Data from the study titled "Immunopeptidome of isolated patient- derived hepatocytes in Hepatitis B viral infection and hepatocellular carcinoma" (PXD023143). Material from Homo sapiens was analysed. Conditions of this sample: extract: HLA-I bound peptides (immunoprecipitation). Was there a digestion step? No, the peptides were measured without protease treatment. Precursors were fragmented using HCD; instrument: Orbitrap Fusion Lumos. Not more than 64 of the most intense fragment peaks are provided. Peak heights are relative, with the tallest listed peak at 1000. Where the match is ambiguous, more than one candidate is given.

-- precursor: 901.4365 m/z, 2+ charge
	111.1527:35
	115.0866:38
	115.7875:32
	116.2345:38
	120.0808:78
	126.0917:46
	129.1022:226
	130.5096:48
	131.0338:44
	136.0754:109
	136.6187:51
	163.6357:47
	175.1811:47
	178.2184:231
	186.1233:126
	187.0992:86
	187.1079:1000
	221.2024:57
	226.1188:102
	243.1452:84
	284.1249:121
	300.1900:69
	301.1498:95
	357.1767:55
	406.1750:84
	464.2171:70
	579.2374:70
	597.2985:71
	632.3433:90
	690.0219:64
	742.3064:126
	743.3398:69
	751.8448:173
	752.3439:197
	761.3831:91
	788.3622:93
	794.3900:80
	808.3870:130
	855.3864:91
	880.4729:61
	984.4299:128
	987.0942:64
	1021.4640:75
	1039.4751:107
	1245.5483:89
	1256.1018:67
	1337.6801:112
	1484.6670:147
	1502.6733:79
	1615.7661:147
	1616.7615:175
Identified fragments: imm. F = 120.0808, imm. Y = 136.0754, GK internal = 186.1233, y2 = 187.1079, NK internal = 243.1452, y3 = 300.1900, DGK internal = 301.1498, b4 = 464.2171, b5 = 579.2374, b6 = 742.3064, b12-NH3^2 = 743.3398, b12^2 = 751.8448, b12^2 isotope = 752.3439, b13^2 = 808.3870, b7 = 855.3864, b8 = 984.4299, b10 = 1245.5483, b12-H2O = 1484.6670, b12 = 1502.6733, b13 = 1615.7661, b13 isotope = 1616.7615
ID: YDGKDYIEFNKEIPA
Confidence: very high
Other contenders: none
Formula: C83H120N18O27
Theoretical neutral mass: 1800.8570 Da
Backbone bonds with an ion: 8 of 14
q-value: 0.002
Protein's organism: Homo sapiens
Residues whose order the peaks leave open: Y1-K4, F9-N10, K11-E12, P14-A15